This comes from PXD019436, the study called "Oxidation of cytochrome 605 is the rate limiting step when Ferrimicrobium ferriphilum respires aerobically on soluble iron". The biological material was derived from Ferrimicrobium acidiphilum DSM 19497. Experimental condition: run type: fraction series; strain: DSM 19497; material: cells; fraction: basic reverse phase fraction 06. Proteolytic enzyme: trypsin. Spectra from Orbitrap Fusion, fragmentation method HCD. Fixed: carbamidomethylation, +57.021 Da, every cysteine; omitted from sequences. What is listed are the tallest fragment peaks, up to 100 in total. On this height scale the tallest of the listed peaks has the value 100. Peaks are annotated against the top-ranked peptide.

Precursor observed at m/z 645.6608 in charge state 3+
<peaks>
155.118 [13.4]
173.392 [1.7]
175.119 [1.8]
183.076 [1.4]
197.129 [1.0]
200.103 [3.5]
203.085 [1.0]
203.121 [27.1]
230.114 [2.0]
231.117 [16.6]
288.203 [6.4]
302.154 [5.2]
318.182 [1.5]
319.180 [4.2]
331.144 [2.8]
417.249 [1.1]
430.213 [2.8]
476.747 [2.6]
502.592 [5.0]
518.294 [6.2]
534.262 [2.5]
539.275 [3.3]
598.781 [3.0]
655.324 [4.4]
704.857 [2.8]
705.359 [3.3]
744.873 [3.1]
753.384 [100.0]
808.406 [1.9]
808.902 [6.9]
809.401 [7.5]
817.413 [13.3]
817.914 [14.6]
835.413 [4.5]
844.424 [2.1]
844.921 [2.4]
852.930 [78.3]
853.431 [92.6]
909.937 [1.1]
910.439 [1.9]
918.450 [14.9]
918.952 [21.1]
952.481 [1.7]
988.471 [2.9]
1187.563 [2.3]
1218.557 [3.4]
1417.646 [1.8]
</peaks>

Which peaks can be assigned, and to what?
y1 +R at 175.119; y2 +L at 288.203; y3 +E at 417.249; y4 +T at 518.294; y7 +RYD at 952.481; y7²⁺ at 476.747; y8²⁺ +D at 534.262; y9²⁺ +E at 598.781; y10²⁺ +I at 655.324; y11²⁺ +V at 704.857; y12²⁺ +P at 753.384; y13²⁺ +Q at 817.413; y14²⁺ +A at 852.930; y15²⁺ +M at 918.450; b2 +VM at 231.117; b3 +A at 302.154; b4 +Q at 430.213; y12-NH3²⁺ at 744.873; y13-H2O²⁺ at 808.406; y13-NH3²⁺ at 808.902; y14-NH3²⁺ at 844.424; y15-NH3²⁺ at 909.937; a2 at 203.121; int. PV at 197.129; int. AQ at 200.103; int. MA at 203.085; int. MAQ at 331.144; y11²⁺ iso1 at 705.359; y13-NH3²⁺ iso1 at 809.401; y13²⁺ iso1 at 817.914; y14-NH3²⁺ iso1 at 844.921; y14²⁺ iso1 at 853.431; y15-NH3²⁺ iso1 at 910.439; y15²⁺ iso1 at 918.952

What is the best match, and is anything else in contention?
VMAQPVIEDRYDTELR - 99%

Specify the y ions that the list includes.
y1, y2, y3, y4, y7, y8, y9, y10, y11, y12, y13, y14 and y15.

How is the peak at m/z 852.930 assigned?
At m/z 852.930 the ion is y14²⁺, which denotes the last 14 residues (AQPVIEDRYDTELR), charge 2+.

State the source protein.
Hydrolase (FEAC_13250, A0A0D8FVL9), residues 217 to 232.